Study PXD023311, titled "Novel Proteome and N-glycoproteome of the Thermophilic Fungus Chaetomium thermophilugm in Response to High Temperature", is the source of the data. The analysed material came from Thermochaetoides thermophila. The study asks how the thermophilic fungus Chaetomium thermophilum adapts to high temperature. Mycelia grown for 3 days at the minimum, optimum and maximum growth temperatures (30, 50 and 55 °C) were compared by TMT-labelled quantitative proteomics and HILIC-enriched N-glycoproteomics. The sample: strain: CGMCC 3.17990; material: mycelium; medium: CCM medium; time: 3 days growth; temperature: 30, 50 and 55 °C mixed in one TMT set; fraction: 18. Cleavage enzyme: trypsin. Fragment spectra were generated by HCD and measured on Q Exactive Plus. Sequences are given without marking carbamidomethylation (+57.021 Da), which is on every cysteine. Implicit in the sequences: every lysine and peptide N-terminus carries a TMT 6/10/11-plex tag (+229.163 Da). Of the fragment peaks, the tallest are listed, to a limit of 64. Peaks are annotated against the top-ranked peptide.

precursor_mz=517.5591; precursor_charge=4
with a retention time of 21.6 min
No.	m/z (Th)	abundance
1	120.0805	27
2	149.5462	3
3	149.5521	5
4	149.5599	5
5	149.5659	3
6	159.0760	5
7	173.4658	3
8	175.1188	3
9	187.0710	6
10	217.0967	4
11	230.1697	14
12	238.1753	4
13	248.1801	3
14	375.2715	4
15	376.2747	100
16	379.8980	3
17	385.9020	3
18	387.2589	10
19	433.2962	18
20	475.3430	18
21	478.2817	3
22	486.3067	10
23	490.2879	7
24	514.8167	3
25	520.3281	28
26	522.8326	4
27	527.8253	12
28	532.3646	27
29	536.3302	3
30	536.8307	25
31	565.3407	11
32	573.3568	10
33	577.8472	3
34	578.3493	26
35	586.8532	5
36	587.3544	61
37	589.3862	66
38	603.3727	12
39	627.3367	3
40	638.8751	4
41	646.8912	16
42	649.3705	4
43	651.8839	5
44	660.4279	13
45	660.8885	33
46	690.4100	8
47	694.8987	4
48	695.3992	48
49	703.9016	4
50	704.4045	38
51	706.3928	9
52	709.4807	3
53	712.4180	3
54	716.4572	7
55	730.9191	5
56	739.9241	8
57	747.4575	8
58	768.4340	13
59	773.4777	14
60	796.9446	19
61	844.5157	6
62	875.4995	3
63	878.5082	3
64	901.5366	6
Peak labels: 376.2747 = y1, 475.3430 = y2, 238.1753 = y2^2, 532.3646 = y3, 589.3862 = y4, 660.4279 = y5, 747.4575 = y6, 387.2589 = b2^2, 486.3067 = b4^2, 536.8307 = b5^2, 587.3544 = b6^2, 660.8885 = b7^2, 704.4045 = b8^2, 739.9241 = b9^2, 768.4340 = b10^2, 796.9446 = b11^2, 527.8253 = b5-H2O^2, 578.3493 = b6-H2O^2, 651.8839 = b7-H2O^2, 695.3992 = b8-H2O^2, 730.9191 = b9-H2O^2, 159.0760 = int. SA, 120.0805 = F immonium, 230.1697 = cleaved tag
Ranking:
#1 WKPTTTFSAGGVK: high
PTMs: only the fixed ones
Chemical formula: C88[13C]12H158N19[15N]3O24
Calculated mass: 2066.2133 Da
Explained intensity: 71%
Organism: Chaetomium thermophilum
Likely also present: M[+15.9949]LLLGAGESGK/3 at m/z 517.30, with 433.2962 = y2, 490.2879 = b2, 520.3281 = y3, 603.3727 = b3, 649.3705 = y4, 706.3928 = y5, 716.4572 = b4, 773.4777 = b5, 844.5157 = b6, 901.5366 = b7